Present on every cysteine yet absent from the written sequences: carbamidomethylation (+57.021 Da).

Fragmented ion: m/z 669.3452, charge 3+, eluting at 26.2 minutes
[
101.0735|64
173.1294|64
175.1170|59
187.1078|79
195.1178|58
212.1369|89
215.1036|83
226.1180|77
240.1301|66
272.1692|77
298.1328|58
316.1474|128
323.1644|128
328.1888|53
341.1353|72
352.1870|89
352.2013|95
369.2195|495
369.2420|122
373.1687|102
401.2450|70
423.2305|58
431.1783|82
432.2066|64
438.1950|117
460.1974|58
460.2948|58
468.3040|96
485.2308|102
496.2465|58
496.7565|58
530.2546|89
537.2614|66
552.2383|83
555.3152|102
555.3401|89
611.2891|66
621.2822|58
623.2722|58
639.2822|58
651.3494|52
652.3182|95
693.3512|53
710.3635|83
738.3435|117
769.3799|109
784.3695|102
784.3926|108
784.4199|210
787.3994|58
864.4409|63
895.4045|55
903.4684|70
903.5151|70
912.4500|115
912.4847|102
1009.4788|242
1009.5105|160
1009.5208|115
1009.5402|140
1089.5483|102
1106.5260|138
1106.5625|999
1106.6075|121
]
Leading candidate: GTVDSLDVIPPQDNSVPPR, 99%
Modified residues: none
Elemental formula: C86H140N24O31
Calculated mass: 2005.0116 Da
Error: +1.1 ppm
Share of listed intensity explained: 46%
Explained peaks: 175.1170 -> y1 | 240.1301 -> b3-H2O | 272.1692 -> y2 | 316.1474 -> internal-TVD | 352.2013 -> y3-NH3 | 369.2195 -> y3 | 373.1687 -> b4 | 432.2066 -> a5 | 438.1950 -> internal-PPQD | 460.1974 -> b5 | 496.2465 -> y9-H2O++ | 552.2383 -> internal-PPQDN | 555.3152 -> y5 | 651.3494 -> y6-H2O | 769.3799 -> b8-H2O | 784.3926 -> y7 | 895.4045 -> y8-NH3 | 912.4500 -> y8 | 1009.5105 -> y9 | 1089.5483 -> y10-NH3 | 1106.5625 -> y10

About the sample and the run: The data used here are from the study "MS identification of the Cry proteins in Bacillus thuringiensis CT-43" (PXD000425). This sample is of Bacillus thuringiensis origin. Sample details: strain: CT-43. Cleavage enzyme: trypsin.